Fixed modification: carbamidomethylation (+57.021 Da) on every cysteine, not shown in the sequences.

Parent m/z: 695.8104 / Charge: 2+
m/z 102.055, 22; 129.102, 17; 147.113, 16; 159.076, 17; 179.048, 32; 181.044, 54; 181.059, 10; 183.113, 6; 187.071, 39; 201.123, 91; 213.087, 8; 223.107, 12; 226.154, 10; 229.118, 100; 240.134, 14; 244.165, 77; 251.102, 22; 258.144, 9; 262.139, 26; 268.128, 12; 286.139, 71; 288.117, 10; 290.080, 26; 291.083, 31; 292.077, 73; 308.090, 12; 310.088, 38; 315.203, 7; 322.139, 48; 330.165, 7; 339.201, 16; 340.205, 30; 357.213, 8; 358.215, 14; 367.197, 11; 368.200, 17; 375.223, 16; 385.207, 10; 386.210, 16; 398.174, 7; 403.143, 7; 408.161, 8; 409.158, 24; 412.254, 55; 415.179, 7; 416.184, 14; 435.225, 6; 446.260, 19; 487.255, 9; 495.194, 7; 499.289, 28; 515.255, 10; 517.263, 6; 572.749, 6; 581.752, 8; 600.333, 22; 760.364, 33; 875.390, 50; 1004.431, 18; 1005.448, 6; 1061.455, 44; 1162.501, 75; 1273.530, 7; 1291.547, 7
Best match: VETGEN[Deamidated]CTSPAPK [0.99]
Error: -1.4 ppm
Explained intensity: 56%
From protein: Inositol 1,4,5-trisphosphate-gated calcium channel ITPR1 (Itpr1, P11881)
Location: 2498-2510
Neutral mass: 1389.606 Da
Order not fixed by the main ion series: none
Ion assignments: 102.055 is imm. E, 129.102 is y1-H2O, 147.113 is y1, 159.076 is internal TG, 187.071 is internal GE, 201.123 is a2, 226.154 is y2-H2O, 229.118 is b2, 244.165 is y2, 268.128 is internal TSP-H2O, 286.139 is internal TSP, 288.117 is internal ETG, 315.203 is y3, 330.165 is b3, 403.143 is internal TGEN[Deamidated], 412.254 is y4, 499.289 is y5, 572.749 is y11-H2O^2, 581.752 is y11^2, 600.333 is y6, 760.364 is y7, 875.390 is y8, 1004.431 is y9, 1061.455 is y10, 1162.501 is y11, 1273.530 is y12-H2O, 1291.547 is y12

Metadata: Source species: Mus musculus. Experimental condition: genotype: wild type. Protease used: trypsin. The mass spectrometer used was Q Exactive Plus, with HCD as the fragmentation method.